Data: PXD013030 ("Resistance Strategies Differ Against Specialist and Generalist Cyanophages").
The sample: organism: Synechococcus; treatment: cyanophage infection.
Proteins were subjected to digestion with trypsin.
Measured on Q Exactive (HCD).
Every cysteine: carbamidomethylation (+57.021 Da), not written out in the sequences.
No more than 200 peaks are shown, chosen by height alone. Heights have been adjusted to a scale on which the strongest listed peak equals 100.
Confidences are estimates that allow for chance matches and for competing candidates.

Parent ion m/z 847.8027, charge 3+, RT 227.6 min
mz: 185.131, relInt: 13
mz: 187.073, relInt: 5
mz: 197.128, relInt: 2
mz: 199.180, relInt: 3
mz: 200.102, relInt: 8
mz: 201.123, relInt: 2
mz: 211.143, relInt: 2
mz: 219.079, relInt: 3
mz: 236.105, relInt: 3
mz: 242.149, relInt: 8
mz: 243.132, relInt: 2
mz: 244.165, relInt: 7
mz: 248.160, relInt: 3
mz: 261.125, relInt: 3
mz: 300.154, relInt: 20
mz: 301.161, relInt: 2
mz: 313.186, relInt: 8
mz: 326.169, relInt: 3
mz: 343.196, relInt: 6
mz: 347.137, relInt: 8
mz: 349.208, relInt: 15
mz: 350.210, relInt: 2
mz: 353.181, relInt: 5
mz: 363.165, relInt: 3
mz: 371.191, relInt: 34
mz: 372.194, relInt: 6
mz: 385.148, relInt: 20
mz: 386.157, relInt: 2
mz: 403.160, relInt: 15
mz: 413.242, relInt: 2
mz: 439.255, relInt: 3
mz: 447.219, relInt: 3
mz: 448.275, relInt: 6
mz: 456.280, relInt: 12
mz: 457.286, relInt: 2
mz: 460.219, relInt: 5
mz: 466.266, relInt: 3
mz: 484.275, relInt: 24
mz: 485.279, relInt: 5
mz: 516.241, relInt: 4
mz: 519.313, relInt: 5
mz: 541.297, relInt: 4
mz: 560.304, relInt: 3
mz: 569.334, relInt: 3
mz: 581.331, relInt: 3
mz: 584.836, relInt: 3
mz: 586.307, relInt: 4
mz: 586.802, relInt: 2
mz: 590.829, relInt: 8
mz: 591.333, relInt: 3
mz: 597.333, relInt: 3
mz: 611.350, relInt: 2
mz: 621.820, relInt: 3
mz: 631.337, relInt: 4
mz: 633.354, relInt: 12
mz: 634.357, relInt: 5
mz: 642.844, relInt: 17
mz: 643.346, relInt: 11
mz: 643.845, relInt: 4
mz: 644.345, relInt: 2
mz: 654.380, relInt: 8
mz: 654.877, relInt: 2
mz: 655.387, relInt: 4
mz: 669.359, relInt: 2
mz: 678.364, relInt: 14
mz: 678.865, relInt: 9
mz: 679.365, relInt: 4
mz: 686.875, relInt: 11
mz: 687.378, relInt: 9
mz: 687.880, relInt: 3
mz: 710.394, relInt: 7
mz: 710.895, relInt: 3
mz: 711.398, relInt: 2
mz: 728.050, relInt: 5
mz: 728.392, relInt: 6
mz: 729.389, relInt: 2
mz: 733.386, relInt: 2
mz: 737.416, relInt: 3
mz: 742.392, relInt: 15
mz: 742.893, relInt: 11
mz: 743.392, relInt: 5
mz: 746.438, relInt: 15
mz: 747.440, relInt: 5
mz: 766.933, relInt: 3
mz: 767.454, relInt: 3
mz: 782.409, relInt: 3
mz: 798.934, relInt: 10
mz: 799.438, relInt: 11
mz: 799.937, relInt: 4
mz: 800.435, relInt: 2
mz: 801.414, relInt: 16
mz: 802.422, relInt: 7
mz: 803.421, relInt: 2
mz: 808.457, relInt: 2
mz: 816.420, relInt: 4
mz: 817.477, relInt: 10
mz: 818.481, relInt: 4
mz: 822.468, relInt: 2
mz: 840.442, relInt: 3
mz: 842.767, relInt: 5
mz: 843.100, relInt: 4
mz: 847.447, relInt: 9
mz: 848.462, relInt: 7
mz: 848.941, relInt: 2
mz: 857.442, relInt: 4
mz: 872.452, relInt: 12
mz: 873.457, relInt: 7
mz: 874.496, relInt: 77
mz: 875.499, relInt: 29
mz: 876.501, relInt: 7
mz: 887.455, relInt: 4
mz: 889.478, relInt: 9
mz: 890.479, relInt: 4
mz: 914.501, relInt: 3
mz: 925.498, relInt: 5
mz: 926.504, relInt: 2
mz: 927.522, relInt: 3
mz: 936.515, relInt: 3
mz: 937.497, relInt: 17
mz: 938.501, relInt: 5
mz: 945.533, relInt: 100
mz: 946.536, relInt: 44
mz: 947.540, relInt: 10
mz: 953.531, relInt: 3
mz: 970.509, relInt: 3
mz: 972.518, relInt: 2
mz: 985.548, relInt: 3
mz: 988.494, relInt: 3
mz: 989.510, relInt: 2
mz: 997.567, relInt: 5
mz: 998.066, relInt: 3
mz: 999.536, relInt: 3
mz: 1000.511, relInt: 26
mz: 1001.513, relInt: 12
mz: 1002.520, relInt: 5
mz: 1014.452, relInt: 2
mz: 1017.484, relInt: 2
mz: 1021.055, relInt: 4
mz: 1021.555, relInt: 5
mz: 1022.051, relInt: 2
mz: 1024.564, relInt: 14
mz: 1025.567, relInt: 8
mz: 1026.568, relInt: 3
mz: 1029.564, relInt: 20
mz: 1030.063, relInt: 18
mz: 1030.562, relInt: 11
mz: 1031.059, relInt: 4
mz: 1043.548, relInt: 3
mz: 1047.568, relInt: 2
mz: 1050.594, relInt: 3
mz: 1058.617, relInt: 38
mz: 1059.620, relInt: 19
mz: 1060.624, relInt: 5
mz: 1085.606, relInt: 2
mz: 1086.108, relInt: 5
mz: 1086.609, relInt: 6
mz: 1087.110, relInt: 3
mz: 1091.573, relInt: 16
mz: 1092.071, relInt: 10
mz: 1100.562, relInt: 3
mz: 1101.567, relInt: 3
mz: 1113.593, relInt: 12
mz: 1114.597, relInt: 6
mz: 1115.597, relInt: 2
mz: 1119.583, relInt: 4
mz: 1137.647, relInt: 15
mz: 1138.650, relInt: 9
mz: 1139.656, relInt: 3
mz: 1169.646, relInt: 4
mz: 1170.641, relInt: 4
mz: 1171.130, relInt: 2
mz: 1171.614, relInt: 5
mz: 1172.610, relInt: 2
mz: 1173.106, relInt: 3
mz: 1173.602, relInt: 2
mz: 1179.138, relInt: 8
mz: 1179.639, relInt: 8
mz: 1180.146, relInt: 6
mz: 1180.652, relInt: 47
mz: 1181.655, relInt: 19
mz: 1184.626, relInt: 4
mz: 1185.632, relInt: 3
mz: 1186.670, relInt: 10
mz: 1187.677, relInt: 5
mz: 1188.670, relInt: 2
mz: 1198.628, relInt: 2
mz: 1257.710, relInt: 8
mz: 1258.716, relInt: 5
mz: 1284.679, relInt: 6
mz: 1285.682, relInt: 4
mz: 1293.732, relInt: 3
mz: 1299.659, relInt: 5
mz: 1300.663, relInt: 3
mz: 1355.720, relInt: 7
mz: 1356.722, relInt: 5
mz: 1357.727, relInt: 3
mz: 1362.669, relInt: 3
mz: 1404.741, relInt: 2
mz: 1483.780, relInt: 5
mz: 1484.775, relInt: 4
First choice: AIGELPSKEVLM[+15.9949]AQIAGAINAVTTK
Reliability: 99%
Alternatives: n/a
Mods: oxidation on M12; Chemical formula: C111H193N29O36S; Theoretical neutral mass: 2540.3884 Da; Precursor error: -0.8 ppm
Matched peaks: 185.131 [b2], 200.102 [internal-AQ], 201.123 [internal-VT], 211.143 [internal-LP], 219.079 [internal-M[+15.9949]A], 242.149 [b3], 243.132 [internal-EL], 248.160 [y2], 261.125 [internal-LM[+15.9949]], 300.154 [internal-IGE], 313.186 [internal-PSK], 343.196 [a4], 347.137 [internal-M[+15.9949]AQ], 349.208 [y3], 350.210 [y3 13C], 353.181 [b4-H2O], 371.191 [b4], 372.194 [b4 13C], 448.275 [y4], 456.280 [a5], 457.286 [a5 13C], 460.219 [internal-LM[+15.9949]AQ], 466.266 [b5-H2O], 484.275 [b5], 485.279 [b5 13C], 519.313 [y5], 541.297 [internal-PSKEV], 581.331 [b6], 584.836 [y12-H2O^2], 633.354 [y6], 634.357 [y6 13C], 642.844 [b12^2], 643.346 [b12^2 13C], 643.845 [b12^2 13C2], 644.345 [b12^2 13C3], 654.380 [internal-PSKEVL], 655.387 [internal-PSKEVL 13C], 669.359 [b13-H2O^2], 678.364 [b13^2], 678.865 [b13^2 13C], 679.365 [b13^2 13C2], 733.386 [b14-H2O^2], 742.392 [b14^2], 742.893 [b14^2 13C], 743.392 [b14^2 13C2], 746.438 [y7], 747.440 [y7 13C], 798.934 [b15^2], 799.438 [b15^2 13C], 799.937 [b15^2 13C2], 800.435 [b15^2 13C3], 817.477 [y8], 818.481 [y8 13C], 874.496 [y9], 875.499 [y9 13C], 876.501 [y9 13C2], 889.478 [b18-H2O^2], 925.498 [b9], 926.504 [b9 13C], 927.522 [y10-H2O], 945.533 [y10], 946.536 [y10 13C], 947.540 [y10 13C2], 972.518 [y19-NH3^2], 997.567 [y20-CH4SO^2], 998.066 [y20-CH4SO^2 13C], 1021.055 [y20-NH3^2], 1021.555 [y20-NH3^2 13C], 1022.051 [y20-NH3^2 13C2], 1024.564 [b10], 1025.567 [b10 13C], 1026.568 [b10 13C2], 1029.564 [y20^2], 1030.063 [y20^2 13C], 1030.562 [y20^2 13C2], 1031.059 [y20^2 13C3], 1047.568 [b21^2], 1058.617 [y11], 1059.620 [y11 13C], 1060.624 [y11 13C2], 1086.108 [y21^2], 1086.609 [y21^2 13C], 1087.110 [y21^2 13C2], 1137.647 [b11], 1138.650 [b11 13C], 1139.656 [b11 13C2], 1169.646 [y12-NH3], 1170.641 [y12-NH3 13C], 1179.138 [y23^2], 1179.639 [y23^2 13C], 1180.146 [y23^2 13C2], 1186.670 [y12], 1187.677 [y12 13C], 1188.670 [y12 13C2], 1257.710 [y13], 1258.716 [y13 13C], 1284.679 [b12], 1285.682 [b12 13C], 1355.720 [b13], 1356.722 [b13 13C], 1357.727 [b13 13C2], 1404.741 [y14], 1483.780 [b14], 1484.775 [b14 13C]